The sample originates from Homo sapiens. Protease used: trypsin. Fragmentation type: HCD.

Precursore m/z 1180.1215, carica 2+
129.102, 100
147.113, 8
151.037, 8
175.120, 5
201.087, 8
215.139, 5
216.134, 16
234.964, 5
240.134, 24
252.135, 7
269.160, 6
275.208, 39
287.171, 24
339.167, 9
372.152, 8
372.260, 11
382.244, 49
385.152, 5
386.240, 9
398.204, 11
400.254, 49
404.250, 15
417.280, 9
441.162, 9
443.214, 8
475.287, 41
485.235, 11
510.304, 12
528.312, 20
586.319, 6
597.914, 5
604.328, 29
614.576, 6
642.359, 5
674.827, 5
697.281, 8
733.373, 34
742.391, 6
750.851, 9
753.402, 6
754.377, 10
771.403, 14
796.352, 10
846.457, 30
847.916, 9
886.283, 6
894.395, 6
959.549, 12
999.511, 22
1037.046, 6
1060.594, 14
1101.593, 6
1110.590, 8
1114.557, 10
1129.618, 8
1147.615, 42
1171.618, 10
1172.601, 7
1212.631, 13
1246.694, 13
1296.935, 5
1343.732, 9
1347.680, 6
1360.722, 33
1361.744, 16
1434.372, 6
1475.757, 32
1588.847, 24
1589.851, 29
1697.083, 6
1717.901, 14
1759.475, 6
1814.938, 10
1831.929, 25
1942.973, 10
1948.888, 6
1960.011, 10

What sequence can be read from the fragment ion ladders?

The precursor is at m/z 1180.1215, its charge is 2+, and its neutral mass is 2358.228 Da.

y series, reading in from the C-terminus, initial value water plus a proton (19.018):
y1 147.113: +128.095 = K
y2 275.208: +128.095 = K
y3 404.250: +129.042 = E
y4 475.287: +71.037 = A
y5 604.328: +129.041 = E
y6 733.373: +129.045 = E
y7 846.457: +113.084 = L/I
y8 959.549: +113.092 = L/I
y9 1060.594: +101.045 = T
y10 1147.615: +87.021 = S
y11 1246.694: +99.079 = V
y12 1360.722: +114.028 = N
y13 1475.757: +115.035 = D
y14 1588.847: +113.090 = L/I
y15 1717.901: +129.054 = E
y16 1831.929: +114.028 = N
From the final y ion to the whole peptide (MH+): 527.31 = unidentified residues

b series (read from the N-terminus; start 1.007, a proton):
b ion 287.171: +286.164 = unidentified residues
b ion 400.254: +113.083 = L/I
b ion 528.312: +128.058 = Q
b ion 642.359: +114.047 = N
b ion 771.403: +129.044 = E
b ion 999.511: +228.108 = a gap that could be D + L/I, or E + V, or M + P
b ion 1212.631: +213.120 = a gap that could be G + R, or N + V

Combined: [gap 286.164]LQNELDNVSTLLEEAEKK. These steps give only the mass of each gap. Each L may be isoleucine.

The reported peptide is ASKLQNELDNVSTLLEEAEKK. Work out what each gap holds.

286.164 Da is ASK, whose residues add up to 286.164.
Whole peptide: calculated 2358.228 Da, measured 2358.228.

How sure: 0.99
Marked peaks:
129.102 y1-H2O
400.254 b4
382.244 b4-H2O
1147.615 y10
475.287 y4
275.208 y2
733.373 y6
1360.722 y12
1475.757 y13
846.457 y7
604.328 y5
1589.851 y14 iso1
1831.929 y16
1588.847 y14
287.171 b3
999.511 b9
528.312 b5
216.134 internal-SK
404.250 y3
1060.594 y9
771.403 b7
1717.901 y15
1246.694 y11
1212.631 b11
959.549 y8
510.304 b5-H2O
372.260 a4
485.235 internal-LQNE
1942.973 y17-NH3
1171.618 precursor-NH3^2
1960.011 y17
754.377 b7-NH3
386.240 y3-H2O
201.087 internal-EA
372.152 internal-QNE
147.113 y1
1129.618 y10-H2O
443.214 internal-LEEA
1037.046 y18^2
269.160 b3-H2O
753.402 b7-H2O
586.319 y5-H2O
642.359 b6
215.139 internal-TL